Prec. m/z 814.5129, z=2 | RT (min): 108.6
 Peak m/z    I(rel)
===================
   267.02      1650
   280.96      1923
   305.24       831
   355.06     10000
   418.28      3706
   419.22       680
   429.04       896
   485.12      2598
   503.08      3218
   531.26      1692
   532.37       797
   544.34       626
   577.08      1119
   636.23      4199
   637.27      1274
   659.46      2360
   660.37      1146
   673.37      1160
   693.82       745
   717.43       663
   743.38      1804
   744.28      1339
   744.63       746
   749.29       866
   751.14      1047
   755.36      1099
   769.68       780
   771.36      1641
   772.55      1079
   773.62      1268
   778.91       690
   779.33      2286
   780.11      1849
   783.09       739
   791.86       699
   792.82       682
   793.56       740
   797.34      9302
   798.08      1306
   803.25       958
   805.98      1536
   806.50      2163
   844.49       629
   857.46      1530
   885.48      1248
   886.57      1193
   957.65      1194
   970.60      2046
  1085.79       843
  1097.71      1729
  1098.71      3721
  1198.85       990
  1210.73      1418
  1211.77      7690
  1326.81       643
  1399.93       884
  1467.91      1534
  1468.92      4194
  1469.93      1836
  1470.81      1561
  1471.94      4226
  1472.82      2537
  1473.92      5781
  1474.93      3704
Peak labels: b1 (418.28); b1 isotope (419.22); b2 (531.26); b2 isotope (532.37); y5 (544.34); b3 (659.46); b3 isotope (660.37); y7 (743.38); a4 (744.63); b4-NH3 (755.36); b4 (772.55); b5 (885.48); y10 (1097.71); y11 (1210.73)
Proposed peptides:
- [TMTpro]-LLQLLAQIQGAR: good
Formula: C67[13C]7H131N19[15N]2O19
Theoretical neutral mass: 1627.0106 Da
Mass error: +0.4 ppm
Matched intensity: 16%
Cleavages seen: 6 of 11
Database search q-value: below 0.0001
Order taken from the database: A6-Q7, I8-R12

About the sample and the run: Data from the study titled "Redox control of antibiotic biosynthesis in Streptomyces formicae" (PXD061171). Taxon: Streptomyces formicae. Conditions of this sample: material: whole-cell biomass; medium: SFM agar; time: 5 days growth. The protease here was trypsin. Recorded with CID fragmentation (instrument: Orbitrap Eclipse). MS2 resolution: low (0.5 m/z tolerance).